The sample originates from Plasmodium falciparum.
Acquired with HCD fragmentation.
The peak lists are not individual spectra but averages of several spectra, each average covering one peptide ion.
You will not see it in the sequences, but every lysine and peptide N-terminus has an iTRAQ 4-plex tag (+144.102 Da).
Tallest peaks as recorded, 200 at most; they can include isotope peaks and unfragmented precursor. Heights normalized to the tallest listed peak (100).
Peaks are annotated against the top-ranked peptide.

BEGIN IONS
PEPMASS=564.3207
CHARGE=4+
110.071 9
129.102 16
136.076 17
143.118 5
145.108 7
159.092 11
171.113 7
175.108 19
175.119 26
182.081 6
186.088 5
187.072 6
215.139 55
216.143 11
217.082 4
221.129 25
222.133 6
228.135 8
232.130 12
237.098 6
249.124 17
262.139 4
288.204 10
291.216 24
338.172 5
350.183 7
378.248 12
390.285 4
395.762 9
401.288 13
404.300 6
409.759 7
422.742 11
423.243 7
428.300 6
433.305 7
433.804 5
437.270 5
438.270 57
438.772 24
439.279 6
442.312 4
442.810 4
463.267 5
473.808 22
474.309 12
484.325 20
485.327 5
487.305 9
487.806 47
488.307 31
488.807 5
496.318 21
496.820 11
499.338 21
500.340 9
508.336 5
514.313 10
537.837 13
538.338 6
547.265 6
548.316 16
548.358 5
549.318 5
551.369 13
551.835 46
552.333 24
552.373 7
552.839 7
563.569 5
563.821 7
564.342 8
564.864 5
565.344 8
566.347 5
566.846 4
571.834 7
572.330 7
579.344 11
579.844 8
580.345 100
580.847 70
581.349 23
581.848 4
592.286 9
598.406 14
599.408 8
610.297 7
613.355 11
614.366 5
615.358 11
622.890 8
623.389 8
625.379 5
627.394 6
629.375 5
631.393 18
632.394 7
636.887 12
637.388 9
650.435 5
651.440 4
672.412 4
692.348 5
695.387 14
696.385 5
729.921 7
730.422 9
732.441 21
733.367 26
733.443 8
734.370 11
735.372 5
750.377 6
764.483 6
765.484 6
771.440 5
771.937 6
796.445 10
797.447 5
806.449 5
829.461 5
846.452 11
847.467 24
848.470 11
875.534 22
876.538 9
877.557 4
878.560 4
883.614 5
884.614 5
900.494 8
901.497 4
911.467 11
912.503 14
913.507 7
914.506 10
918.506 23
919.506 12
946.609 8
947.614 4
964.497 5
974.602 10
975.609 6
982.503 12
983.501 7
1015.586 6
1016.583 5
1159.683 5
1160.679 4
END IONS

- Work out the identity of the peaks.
  110.071: imm(H), 145.108: tag ion, 175.119: y1, 228.135: GIG internal, 288.204: y2, 401.288: y3, 409.759: b6²⁺, 438.270: b2, 439.279: b2 isotope, 484.325: y4-CH4SO, 485.327: y4-CH4SO isotope, 487.806: b8²⁺, 488.307: b8²⁺ isotope, 488.807: b8²⁺ 2nd isotope, 548.316: prec-CH4SO⁴⁺, 551.835: b9²⁺, 552.333: b9²⁺ isotope, 552.839: b9²⁺ 2nd isotope, 571.834: b10-NH3²⁺, 572.330: b10-NH3²⁺ isotope, 580.345: b10²⁺, 580.847: b10²⁺ isotope, 581.349: b10²⁺ 2nd isotope, 581.848: b10²⁺ 3rd isotope, 631.393: y5-CH4SO, 632.394: y5-CH4SO isotope, 636.887: b11²⁺, 637.388: b11²⁺ isotope, 672.412: b12²⁺, 695.387: y5, 696.385: y5 isotope, 729.921: b13²⁺, 730.422: b13²⁺ isotope, 732.441: y6-CH4SO, 733.443: y6-CH4SO isotope, 771.440: b14-H2O²⁺, 771.937: b14-NH3²⁺, 796.445: y6, 797.447: y6 isotope, 847.467: y7-CH4SO, 848.470: y7-CH4SO isotope, 875.534: b7, 876.538: b7 isotope, 900.494: y17-NH3²⁺, 911.467: y7, 918.506: y8-CH4SO, 919.506: y8-CH4SO isotope, 946.609: a8, 947.614: a8 isotope, 964.497: y8-H2O, 974.602: b8, 975.609: b8 isotope, 982.503: y8, 983.501: y8 isotope, 1159.683: b10, 1160.679: b10 isotope

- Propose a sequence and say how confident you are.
  HRPIGIGVQGLADTFM(ox)LLR, 99%

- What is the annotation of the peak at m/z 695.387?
  The ion observed at m/z 695.387 is y5. It represents the last 5 residues (FMLLR), charge 1+.

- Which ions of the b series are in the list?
  b2, b6, b7, b8, b9, b10, b11, b12 and b13.

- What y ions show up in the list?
  y1, y2, y3, y5, y6, y7 and y8.